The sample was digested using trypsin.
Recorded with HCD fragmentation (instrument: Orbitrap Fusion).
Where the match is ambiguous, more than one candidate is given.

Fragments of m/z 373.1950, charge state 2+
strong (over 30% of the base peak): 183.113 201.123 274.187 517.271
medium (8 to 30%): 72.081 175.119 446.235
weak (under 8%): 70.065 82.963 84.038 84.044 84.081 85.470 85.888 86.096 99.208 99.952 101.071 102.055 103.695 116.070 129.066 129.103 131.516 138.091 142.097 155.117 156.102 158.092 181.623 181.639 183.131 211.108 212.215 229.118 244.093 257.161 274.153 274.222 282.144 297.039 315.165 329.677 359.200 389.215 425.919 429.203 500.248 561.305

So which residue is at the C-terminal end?
Arginine, i.e. R.

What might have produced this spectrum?
EVAGDVR
Reliability: 99%

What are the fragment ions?
ion	m/z
y1	175.12
y2	274.19
y3	389.22
y4	446.24
y5	517.27
b2	229.12
y1-NH3	158.09
y2-NH3	257.16
y5-NH3	500.25
b2-H2O	211.11
b3-H2O	282.14
a1	102.06
a2	201.12
internal AG-CO	101.07
internal AG	129.07
internal AGD	244.09
immonium V	72.08
immonium E-H2O	84.04

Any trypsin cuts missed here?
There are none.

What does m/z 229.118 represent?
Peak m/z 229.118 -> b2: the first 2 residues (EV), charge 1+.